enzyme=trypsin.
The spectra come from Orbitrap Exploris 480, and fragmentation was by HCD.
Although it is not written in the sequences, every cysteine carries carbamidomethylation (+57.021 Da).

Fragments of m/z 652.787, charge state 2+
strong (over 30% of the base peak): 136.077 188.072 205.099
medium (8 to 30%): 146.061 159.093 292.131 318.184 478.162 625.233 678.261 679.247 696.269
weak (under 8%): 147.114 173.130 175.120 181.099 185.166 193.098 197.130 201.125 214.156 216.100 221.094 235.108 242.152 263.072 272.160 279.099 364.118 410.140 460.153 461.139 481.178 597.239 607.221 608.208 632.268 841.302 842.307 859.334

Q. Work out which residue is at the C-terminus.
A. Tryptophan, W.

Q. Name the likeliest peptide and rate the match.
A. NTM(ox)DFAYQLW
Reliability: 99%

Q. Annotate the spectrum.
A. 136.077 [Y immonium], 205.099 [y1], 159.093 [W immonium], 318.184 [y2], 696.269 [b6], 292.131 [internal YQ], 679.247 [b6-NH3], 678.261 [b6-H2O], 478.162 [b4], 625.233 [b5], 842.307 [b7-NH3], 410.140 [internal M(ox)DF], 597.239 [a5], 216.100 [b2], 859.334 [b7], 481.178 [internal M(ox)DFA], 461.139 [b4-NH3], 607.221 [b5-H2O], 263.072 [internal M(ox)D], 235.108 [internal AY], 214.156 [internal QL-CO], 632.268 [b6-CH4SO], 364.118 [internal TM(ox)D], 460.153 [b4-H2O], 608.208 [b5-NH3], 242.152 [internal QL]

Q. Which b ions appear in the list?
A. b2, b4, b5, b6 and b7.

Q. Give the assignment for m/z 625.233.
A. m/z: 625.233 | Ion: b5 | Description: the first 5 residues (NTMDF), charge 1+

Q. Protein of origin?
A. Low molecular mass lipoprotein PBMHP-6 (P09334), residues 75 to 84 (not unique: other genes encoding it, 2).